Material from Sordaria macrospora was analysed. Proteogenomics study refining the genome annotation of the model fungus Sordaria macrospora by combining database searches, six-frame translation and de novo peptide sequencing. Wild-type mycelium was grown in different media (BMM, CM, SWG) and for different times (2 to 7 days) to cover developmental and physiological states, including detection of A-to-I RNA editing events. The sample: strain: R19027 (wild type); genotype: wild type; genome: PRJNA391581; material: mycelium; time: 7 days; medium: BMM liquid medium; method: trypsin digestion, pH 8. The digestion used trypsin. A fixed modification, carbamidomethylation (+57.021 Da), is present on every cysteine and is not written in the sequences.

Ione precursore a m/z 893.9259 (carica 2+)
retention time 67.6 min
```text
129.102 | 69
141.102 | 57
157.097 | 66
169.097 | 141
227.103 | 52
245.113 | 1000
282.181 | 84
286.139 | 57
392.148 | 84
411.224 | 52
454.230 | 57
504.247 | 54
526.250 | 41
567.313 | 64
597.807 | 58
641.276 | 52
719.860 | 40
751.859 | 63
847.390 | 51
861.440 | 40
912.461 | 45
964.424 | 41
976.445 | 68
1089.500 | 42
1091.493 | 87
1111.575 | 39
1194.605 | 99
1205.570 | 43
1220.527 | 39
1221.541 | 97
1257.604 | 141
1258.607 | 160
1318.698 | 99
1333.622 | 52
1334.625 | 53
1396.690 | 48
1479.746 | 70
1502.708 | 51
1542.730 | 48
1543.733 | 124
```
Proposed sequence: VGEPALEDDLKDLM(+15.99)PE, 99%
Mods: oxidation on M14
Formula: C76H123N17O30S
Mass error: +1.7 ppm
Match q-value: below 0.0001
From protein: Dipeptidase (SMACR_06589, A0A8S8ZTT7)
Organism: Sordaria macrospora
Order taken from the database: V1-G2, P4-A5, L10-L13, P15-E16
Peak labels: [(129.102, "a2"), (141.102, "int(PA-CO)"), (157.097, "b2"), (169.097, "int(PA)"), (227.103, "y2-H2O"), (245.113, "y2"), (282.181, "int(PAL)"), (286.139, "b3"), (392.148, "y3"), (411.224, "int(EPAL)"), (454.230, "b5"), (504.247, "int(KDLM(+15.99))"), (526.250, "int(PALED)"), (567.313, "b6"), (641.276, "int(PALEDD)"), (861.440, "y7"), (912.461, "y8-CH4SO"), (1091.493, "y9"), (1220.527, "y10"), (1333.622, "y11"), (1334.625, "y11 13C"), (1542.730, "b14")]